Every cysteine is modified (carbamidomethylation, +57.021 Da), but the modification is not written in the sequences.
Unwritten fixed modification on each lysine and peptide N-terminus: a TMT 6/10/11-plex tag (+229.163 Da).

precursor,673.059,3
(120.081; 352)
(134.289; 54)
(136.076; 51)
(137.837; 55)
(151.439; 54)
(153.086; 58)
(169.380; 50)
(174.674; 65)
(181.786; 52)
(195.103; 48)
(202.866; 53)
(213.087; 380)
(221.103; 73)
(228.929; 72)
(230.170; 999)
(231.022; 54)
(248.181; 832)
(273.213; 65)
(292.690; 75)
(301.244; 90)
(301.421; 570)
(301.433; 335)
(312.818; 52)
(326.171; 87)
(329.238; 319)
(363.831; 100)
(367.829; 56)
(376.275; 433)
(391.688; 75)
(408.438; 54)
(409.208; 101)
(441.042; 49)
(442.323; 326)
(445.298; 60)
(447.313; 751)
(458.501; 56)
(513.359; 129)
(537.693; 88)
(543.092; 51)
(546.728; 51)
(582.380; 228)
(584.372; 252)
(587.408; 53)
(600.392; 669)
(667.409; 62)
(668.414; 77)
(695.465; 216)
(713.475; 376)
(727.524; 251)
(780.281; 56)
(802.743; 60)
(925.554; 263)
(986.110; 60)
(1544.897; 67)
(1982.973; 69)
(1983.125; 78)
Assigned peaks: y1 +K = 376.28 | y2 +A = 447.31 | y3 +H = 584.37 | y3^2+ = 292.69 | b1 +V = 329.24 | b2 +I = 442.32 | b3 +A = 513.36 | b4 +S = 600.39 | b5 +L = 713.48 | b7 +PD = 925.55 | y4-CH4SO = 667.41 | b4-H2O = 582.38 | b5-H2O = 695.47 | a1 = 301.24 | int. PD = 213.09 | int. LPD = 326.17 | imm. F = 120.08 | whole tag = 230.17
Peptide matches: {"VIASLPDLTFM(+15.99)HAK": "secure, 99%"}
Modified residues: oxidation on M11; Backbone bonds with an ion: 9 of 13; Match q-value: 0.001; Taxon: Mus musculus

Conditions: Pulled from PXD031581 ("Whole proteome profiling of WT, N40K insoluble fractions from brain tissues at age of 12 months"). The sample material stems from Mus musculus. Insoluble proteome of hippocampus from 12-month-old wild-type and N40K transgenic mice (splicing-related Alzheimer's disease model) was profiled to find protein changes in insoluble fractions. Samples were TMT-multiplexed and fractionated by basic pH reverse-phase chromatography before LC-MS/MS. Enzymatic digestion was performed using trypsin. Spectra were acquired by HCD fragmentation; the instrument was Q Exactive HF.